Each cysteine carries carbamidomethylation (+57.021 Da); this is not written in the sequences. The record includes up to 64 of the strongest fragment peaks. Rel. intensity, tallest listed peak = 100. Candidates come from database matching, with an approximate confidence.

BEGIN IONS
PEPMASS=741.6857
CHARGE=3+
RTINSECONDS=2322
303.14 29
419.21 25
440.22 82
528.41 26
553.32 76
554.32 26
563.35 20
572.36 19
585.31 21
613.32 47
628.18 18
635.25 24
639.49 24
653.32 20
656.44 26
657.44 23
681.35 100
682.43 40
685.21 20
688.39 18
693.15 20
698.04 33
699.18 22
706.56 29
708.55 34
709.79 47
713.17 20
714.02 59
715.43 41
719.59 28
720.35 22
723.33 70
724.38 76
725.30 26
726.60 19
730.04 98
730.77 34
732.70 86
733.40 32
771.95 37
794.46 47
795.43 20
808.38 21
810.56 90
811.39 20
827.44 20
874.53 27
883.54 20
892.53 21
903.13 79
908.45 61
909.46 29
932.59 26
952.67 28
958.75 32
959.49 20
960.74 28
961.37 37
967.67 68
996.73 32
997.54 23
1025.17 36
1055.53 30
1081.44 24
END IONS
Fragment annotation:
y2 +QR	303.14
y3 +H	440.22
y4 +I	553.32
y5 +Q	681.35
y6 +L	794.46
y7 +N	908.45
y8 +F	1055.53
y8 2+	528.41
y11 2+ +SWS	708.55
y13 2+ +GF	810.56
y14 2+ +K	874.53
y15 2+ +G	903.13
b3 +EEC	419.21
b7	808.38
b9 +SW	1081.44
b12 2+ +SFN	715.43
b13 2+ +L	771.95
b15 2+ +QI	892.53
b16 2+ +H	961.37
b17 2+ +Q	1025.17
b15-H2O 2+	883.54
y4 iso1	554.32
y5 iso1	682.43
y6 iso1	795.43
y7 iso1	909.46
Best match: EECGKGFSWSFNLQIHQR
Probability correct: 99%
Modified residues: only the fixed ones; Elemental formula: C98H143N29O29S; Monoisotopic mass: 2222.0327 Da; Mass error: +1.1 ppm; Explained intensity: 45%; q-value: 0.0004

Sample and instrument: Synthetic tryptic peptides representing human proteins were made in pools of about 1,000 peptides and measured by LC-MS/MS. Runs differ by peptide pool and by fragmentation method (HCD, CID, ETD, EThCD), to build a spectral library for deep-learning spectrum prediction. Conditions of this sample: run type: standard; material: synthetic tryptic peptide pool. For these measurements the instrument was Orbitrap Fusion ETD and fragmentation was done by CID. Fragment m/z values are accurate only to about 0.5. Sample: chemically synthesised peptides.